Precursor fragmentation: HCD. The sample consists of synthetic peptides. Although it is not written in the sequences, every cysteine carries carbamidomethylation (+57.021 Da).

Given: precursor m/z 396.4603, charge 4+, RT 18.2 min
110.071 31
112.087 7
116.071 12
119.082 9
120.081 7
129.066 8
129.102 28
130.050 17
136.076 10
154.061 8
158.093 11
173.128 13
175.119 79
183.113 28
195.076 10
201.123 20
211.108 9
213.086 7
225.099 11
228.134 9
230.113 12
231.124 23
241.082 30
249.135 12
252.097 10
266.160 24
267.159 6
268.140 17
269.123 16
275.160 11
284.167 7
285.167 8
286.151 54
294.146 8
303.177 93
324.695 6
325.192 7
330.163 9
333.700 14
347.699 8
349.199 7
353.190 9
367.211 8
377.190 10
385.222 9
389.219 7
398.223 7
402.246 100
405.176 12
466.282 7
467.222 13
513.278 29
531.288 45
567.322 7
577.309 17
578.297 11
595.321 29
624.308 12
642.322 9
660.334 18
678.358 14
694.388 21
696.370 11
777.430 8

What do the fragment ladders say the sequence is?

The neutral mass of the precursor (m/z 396.4603, 4+) is 1581.812 Da.

Reading from the C-terminal end, the y series starts at water plus a proton (19.018):
y1 175.119: +156.101 = R
y2 303.177: +128.058 = Q
y3 402.246: +99.069 = V
y4 531.288: +129.042 = E
y5 660.334: +129.046 = E
End of the y ladder to MH+: 922.49 = an open gap

From the N-terminus, the b series, with one proton (1.007) as its origin:
b2 266.160: +265.153 = a gap that fits H + K (order open)
b3 353.190: +87.030 = S
b4 466.282: +113.092 = L/I
b5 595.321: +129.039 = E
b6 694.388: +99.067 = V

Across the two ladders, b 694.388 to the complement of y 660.334: 229.10 = a gap that fits Q + T (order open)

Together the steps give {265.153}SLEV{229.10}EEVQR, with each open stretch written as its mass. L stands for leucine or isoleucine, which have the same mass.

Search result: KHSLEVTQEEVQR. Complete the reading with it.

265.153 Da is KH, whose residues add up to 265.154.
229.10 Da is TQ, whose residues add up to 229.106.
Whole peptide: calculated 1581.811 Da, measured 1581.812.

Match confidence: high, 99%
Fragment ions: y1 at 175.119, y2 at 303.177, y3 at 402.246, y4 at 531.288, y5 at 660.334, b2 at 266.160, b3 at 353.190, b4 at 466.282, b5 at 595.321, b6 at 694.388, b6++ at 347.699, b7++ at 398.223, y1-NH3 at 158.093, y2-H2O at 285.167, y2-NH3 at 286.151, y3-NH3 at 385.222, y4-H2O at 513.278, y5-H2O at 642.322, b2-NH3 at 249.135, b5-H2O at 577.309, b5-NH3 at 578.297, b7-H2O at 777.430, b7-H2O++ at 389.219, a5 at 567.322, internal SL-CO at 173.128, internal SL-H2O at 183.113, internal SL at 201.123, internal HS at 225.099, internal VQ at 228.134, internal TQ at 230.113, internal SLE at 330.163, internal HSLE at 467.222, immonium H at 110.071, immonium R-NH3 at 112.087